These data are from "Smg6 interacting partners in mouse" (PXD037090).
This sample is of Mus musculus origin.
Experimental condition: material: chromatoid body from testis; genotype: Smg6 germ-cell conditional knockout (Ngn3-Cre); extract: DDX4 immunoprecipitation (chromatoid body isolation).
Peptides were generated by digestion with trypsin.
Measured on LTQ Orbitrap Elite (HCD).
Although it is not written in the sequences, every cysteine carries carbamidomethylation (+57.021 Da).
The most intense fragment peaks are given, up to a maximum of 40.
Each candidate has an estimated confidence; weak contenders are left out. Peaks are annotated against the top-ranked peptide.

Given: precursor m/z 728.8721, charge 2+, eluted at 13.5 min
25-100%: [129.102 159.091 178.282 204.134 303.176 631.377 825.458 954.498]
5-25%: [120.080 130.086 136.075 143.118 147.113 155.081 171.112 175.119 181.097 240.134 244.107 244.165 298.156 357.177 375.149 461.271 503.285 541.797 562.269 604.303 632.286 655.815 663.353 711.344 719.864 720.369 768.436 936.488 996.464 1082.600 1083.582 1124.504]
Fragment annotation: 147.11 = y1 +K | 204.13 = y2 +G | 461.27 = y5 +GSL | 631.38 = y7 +GL | 768.44 = y8 +H | 825.46 = y9 +G | 954.50 = y10 +E | 1082.60 = y11 +K | 541.80 = y11^2+ | 663.35 = y13^2+ +GW | 375.15 = b3 +MGW | 632.29 = b5 +KE | 996.46 = b9 | 655.82 = b13^2+ | 129.10 = y1-18 | 130.09 = y1-17 | 936.49 = y10-18 | 719.86 = parent-18^2+ | 143.12 = int(GL-28) | 171.11 = int(GL) | 244.11 = int(GW) | 159.09 = imm. W | 720.37 = parent-18^2+ M+1
Proposed sequence: MGWKEGHGLGSLGK
Probability correct: 99%
Chemical formula: C64H101N19O18S | Calculated mass: 1455.7293 Da | Share of listed intensity explained: 66% | Organism: Mus musculus | Neutral mass: 1455.730 Da | Residues whose order the peaks leave open: G2-W3, G8-L9, G10-L12